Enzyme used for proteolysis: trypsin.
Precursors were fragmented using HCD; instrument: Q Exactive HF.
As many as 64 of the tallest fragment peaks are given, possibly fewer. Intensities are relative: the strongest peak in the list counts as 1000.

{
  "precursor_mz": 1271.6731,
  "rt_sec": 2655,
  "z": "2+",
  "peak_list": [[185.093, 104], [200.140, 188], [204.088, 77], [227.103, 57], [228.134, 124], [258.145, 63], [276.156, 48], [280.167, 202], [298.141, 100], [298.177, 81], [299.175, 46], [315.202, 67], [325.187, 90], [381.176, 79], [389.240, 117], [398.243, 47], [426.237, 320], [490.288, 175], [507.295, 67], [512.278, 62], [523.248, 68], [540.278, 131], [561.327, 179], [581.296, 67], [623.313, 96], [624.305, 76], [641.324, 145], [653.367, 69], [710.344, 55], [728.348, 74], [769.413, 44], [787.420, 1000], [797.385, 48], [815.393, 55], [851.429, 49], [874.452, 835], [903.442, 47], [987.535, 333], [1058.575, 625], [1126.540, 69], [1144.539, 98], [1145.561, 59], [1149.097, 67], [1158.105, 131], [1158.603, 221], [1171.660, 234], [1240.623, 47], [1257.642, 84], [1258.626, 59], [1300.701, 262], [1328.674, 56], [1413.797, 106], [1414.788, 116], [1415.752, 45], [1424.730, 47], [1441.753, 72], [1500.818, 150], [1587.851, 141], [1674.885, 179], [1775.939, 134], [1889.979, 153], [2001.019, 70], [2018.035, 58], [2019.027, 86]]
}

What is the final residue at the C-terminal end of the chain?
K, lysine.

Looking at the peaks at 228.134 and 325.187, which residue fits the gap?
The difference is 97.053, which corresponds to proline (P), residue mass 97.053.

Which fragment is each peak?
276.156 → y2 +EK
389.240 → y3 +L
490.288 → y4 +T
561.327 → y5 +A
787.420 → y7 +PE
874.452 → y8 +S
987.535 → y9 +L
1058.575 → y10 +A
1171.660 → y11 +I
1300.701 → y12 +E
1413.797 → y13 +L
1500.818 → y14 +S
1587.851 → y15 +S
1674.885 → y16 +S
1775.939 → y17 +T
1889.979 → y18 +N
2018.035 → y19 +Q
1158.105 → y22++ +PSL
228.134 → b2 +NL
325.187 → b3 +P
653.367 → b6 +SLQ
258.145 → y2-H2O
769.413 → y7-H2O
2001.019 → y19-NH3
1149.097 → y22-H2O++
507.295 → b5-H2O
851.429 → b8-NH3
200.140 → a2
185.093 → PS internal
227.103 → PE internal
280.167 → LPS-H2O internal
298.141 → PEA internal
298.177 → LPS internal
426.237 → PSLQ internal
540.278 → PSLQN internal
641.324 → PSLQNT internal
1158.603 → y22++ iso1
2019.027 → y19 iso1

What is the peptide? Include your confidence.
NLPSLQNTSSSLEIALSPEATLEK (99%)